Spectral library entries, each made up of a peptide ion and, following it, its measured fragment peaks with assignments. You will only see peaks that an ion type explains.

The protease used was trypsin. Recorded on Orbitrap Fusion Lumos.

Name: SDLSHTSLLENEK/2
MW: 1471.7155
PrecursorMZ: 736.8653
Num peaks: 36
102.055 15 Imm-E
110.071 57 Imm-H
129.102 35 y1-H2O
130.086 25 y1-NH3
147.113 42 y1
203.066 25 b2
225.098 31 int(SH)
239.114 16 int(HT)
244.093 14 int(EN)
258.144 34 y2-H2O
276.155 31 y2
316.151 17 b3
373.173 21 y3-NH3
390.197 47 y3
501.229 13 y4-H2O
512.245 30 a5
519.239 37 y4
522.232 29 b5-H2O
540.239 23 b5
623.279 13 b6-H2O
632.324 28 y5
641.287 35 b6
710.306 24 b7-H2O
727.859 19 precursor-H2O^2+
745.410 14 y6
823.390 43 b8-H2O
832.437 67 y7
841.405 35 b8
933.486 98 y8
954.487 30 b9
1052.531 56 y9-H2O
1070.545 71 y9
1083.530 27 b10
1139.561 26 y10-H2O
1157.570 45 y10
1472.717 100 precursor
Certainty: 99%

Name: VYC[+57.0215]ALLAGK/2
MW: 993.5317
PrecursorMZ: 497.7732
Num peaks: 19
129.102 11 y1-H2O
133.043 21 Imm-C(cam)
136.075 100 Imm-Y
147.113 7 y1
204.134 17 y2
232.075 12 int(C[+57.0215]A)
235.144 89 a2
263.138 11 b2
275.171 28 y3
298.213 7 int(ALL)
345.159 45 int(C[+57.0215]AL)
388.256 21 y4
395.137 8 int(YC[+57.0215]A)
448.239 7 y8^2+
458.243 12 int(C[+57.0215]ALL)
501.344 15 y5
572.377 46 y6
732.405 100 y7
895.468 36 y8
Certainty: 99%